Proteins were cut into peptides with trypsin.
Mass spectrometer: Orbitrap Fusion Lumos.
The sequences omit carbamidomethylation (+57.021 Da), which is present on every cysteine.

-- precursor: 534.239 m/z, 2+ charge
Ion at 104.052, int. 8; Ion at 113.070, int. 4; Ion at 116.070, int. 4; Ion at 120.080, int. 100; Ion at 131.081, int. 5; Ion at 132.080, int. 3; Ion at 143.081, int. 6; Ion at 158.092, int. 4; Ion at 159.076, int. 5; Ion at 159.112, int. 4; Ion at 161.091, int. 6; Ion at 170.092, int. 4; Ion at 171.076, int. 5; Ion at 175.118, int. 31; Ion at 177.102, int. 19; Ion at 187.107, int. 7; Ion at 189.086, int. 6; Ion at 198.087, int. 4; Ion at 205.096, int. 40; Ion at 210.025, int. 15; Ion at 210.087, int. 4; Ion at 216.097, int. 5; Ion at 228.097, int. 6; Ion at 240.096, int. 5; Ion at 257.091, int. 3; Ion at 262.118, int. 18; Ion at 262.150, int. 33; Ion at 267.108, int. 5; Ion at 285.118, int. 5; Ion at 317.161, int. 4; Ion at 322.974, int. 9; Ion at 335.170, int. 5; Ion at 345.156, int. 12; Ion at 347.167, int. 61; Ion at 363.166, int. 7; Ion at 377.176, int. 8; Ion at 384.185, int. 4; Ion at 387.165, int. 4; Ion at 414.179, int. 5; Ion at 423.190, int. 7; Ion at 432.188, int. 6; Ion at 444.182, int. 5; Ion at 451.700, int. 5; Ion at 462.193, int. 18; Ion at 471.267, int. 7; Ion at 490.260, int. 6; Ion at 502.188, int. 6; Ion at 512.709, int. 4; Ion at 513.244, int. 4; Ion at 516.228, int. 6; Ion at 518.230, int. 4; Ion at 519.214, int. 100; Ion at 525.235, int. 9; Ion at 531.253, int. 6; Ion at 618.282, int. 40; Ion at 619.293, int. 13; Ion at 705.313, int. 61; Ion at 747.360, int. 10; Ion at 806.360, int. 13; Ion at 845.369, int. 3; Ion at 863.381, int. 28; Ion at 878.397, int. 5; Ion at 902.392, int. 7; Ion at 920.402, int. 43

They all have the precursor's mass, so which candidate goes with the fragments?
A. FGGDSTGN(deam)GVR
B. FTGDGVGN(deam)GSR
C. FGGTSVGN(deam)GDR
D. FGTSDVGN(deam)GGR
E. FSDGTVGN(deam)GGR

C (FGGTSVGN(deam)GDR). The matched b and y ions number 7 for A, 3 for B, 12 for C, 5 for D and 2 for E.

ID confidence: very strong, 99%
Ions assigned: imm. F = 120.08, y5+ = 519.21, y7+ = 705.31, y3+ = 347.17, y10+ = 920.40, b2+ = 205.10, y6+ = 618.28, y1+ = 175.12, y9+ = 863.38, a2+ = 177.10, b3+ = 262.12, y4+ = 462.19, y8+ = 806.36, b4-H2O+ = 345.16, precursor-H2O++ = 525.24, y9-H2O++ = 423.19, y10-H2O+ = 902.39, internal-SV = 187.11, b4+ = 363.17, internal-TS-CO = 161.09, b6-H2O+ = 531.25, internal-TS = 189.09, y5-NH3+ = 502.19, y10-H2O++ = 451.70, internal-GGT = 216.10, a4+ = 335.17, internal-GT = 159.08, internal-TS-H2O = 171.08, y4-H2O+ = 444.18, internal-GT-CO = 131.08, internal-SV-CO = 159.11, y1-NH3+ = 158.09, internal-GGT-H2O = 198.09, y9-H2O+ = 845.37